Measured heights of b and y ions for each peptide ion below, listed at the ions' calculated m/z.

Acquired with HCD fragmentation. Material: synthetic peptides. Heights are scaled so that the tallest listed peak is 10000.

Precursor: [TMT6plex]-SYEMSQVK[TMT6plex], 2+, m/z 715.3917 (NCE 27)
```
317.202[4099] b1
376.276[10000] y1
475.344[2600] y2
480.266[3000] b2
603.403[1801] y3
609.308[6201] b3
690.435[3999] y4
740.349[3799] b4
821.475[5400] y5
827.381[1899] b5
950.518[1899] y6
955.439[2400] b6
1054.508[5601] b7
1113.581[3201] y7
```

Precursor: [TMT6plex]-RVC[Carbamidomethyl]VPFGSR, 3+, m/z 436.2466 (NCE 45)
```
175.119[10000] y1
193.639[5498] b1^2
243.174[600] b2^2
262.151[900] y2
282.150[400] y5^2
319.172[3000] y3
323.189[3899] b3^2
372.723[1500] b4^2
386.271[1600] b1
421.249[1801] b5^2
466.241[5298] y4
485.340[3701] b2
494.784[300] b6^2
563.294[7300] y5
645.370[1300] b3
662.362[700] y6
744.439[700] b4
822.393[700] y7
921.461[700] y8
```

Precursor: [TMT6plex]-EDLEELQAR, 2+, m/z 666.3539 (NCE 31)
```
175.119[4600] y1
246.156[500] y2
359.213[2500] b1
374.215[400] y3
474.240[8701] b2
487.299[5000] y4
587.324[2100] b3
616.341[3000] y5
716.366[3701] b4
745.384[1200] y6
845.409[10000] b5
858.468[7500] y7
958.493[3899] b6
973.495[3201] y8
1086.552[4399] b7
1157.589[2600] b8
```

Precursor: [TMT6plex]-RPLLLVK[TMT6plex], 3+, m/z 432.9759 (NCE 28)
```
193.639[900] b1^2
238.176[500] y2^2
294.718[400] y3^2
298.708[1000] b3^2
355.250[2700] b4^2
376.276[8599] y1
386.271[900] b1
411.792[4900] b5^2
456.328[500] y6^2
461.326[1899] b6^2
475.344[10000] y2
588.428[5000] y3
701.512[1200] y4
709.492[600] b4
822.576[600] b5
911.649[300] y6
921.645[400] b6
```

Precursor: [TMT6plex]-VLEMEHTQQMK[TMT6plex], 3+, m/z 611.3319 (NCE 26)
```
329.239[1100] b1
376.276[7300] y1
382.220[700] y4^2
432.744[1700] y5^2
484.757[9502] b6^2
501.274[4500] y6^2
507.316[8198] y2
535.281[10000] b7^2
571.365[2200] b3
599.310[8501] b8^2
631.315[1700] y8^2
635.375[9800] y3
663.340[7002] b9^2
702.406[1500] b4
728.860[3000] b10^2
752.378[1400] y10^2
763.433[9302] y4
831.448[9902] b5
864.481[6401] y5
968.507[3601] b6
1001.540[600] y6
```

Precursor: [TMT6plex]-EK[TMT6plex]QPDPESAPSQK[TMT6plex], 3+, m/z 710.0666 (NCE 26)
```
528.808[10000] b5^2
688.419[1250] y4
720.890[1250] b9^2
1072.584[3750] y8
```

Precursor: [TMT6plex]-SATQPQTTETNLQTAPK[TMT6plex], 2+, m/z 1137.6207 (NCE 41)
```
317.202[5200] b1
376.276[3501] y1
388.239[5498] b2
473.328[10000] y2
489.287[5801] b3
544.366[1300] y3
617.346[6899] b4
645.413[800] y4
714.398[300] b5
773.472[300] y5
842.457[1200] b6
943.505[500] b7
1044.552[200] b8
1173.595[200] b9
1388.686[200] b11
```

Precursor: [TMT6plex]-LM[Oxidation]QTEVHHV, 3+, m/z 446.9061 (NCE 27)
```
118.086[700] y1
246.140[1600] y4^2
255.145[8599] y2
343.254[6899] b1
361.185[1600] y6^2
392.204[6499] y3
490.290[10000] b2
491.272[7500] y4
611.316[1500] b8^2
618.348[5298] b3
620.315[9702] y5
719.396[1000] b4
721.363[5200] y6
848.439[1500] b5
849.421[1100] y7
```